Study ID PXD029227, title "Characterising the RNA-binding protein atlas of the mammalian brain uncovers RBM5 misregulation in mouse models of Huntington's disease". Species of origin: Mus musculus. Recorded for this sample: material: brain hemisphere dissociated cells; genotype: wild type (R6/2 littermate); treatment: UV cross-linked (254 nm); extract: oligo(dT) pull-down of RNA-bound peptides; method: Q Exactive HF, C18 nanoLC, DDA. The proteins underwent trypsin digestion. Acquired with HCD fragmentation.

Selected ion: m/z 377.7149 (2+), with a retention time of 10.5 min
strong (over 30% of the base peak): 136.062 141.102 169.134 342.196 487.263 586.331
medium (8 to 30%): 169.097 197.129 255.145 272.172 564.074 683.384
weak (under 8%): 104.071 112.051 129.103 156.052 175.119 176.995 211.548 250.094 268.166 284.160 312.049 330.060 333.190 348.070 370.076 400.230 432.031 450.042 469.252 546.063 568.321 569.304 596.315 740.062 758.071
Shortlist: {"APVSQPR": "99%"}
Mods: none; Monoisotopic mass: 753.4133 Da; Protein match: Ras GTPase-activating protein-binding protein 2 (G3bp2, P97379); Residues: 271-277; Protein's organism: Mus musculus; Precursor neutral mass: 753.415 Da; Order not fixed by the main ion series: none
Labelled peaks:
ion	m/z
a2	141.102
b2	169.097
int. PV-CO	169.134
y1	175.119
int. PV	197.129
y2-NH3	255.145
b3	268.166
y2	272.172
int. PVS	284.160
y6-H2O²⁺	333.190
y6²⁺	342.196
y3	400.230
y4-H2O	469.252
y4	487.263
y5-H2O	568.321
y5-NH3	569.304
y5	586.331
y6	683.384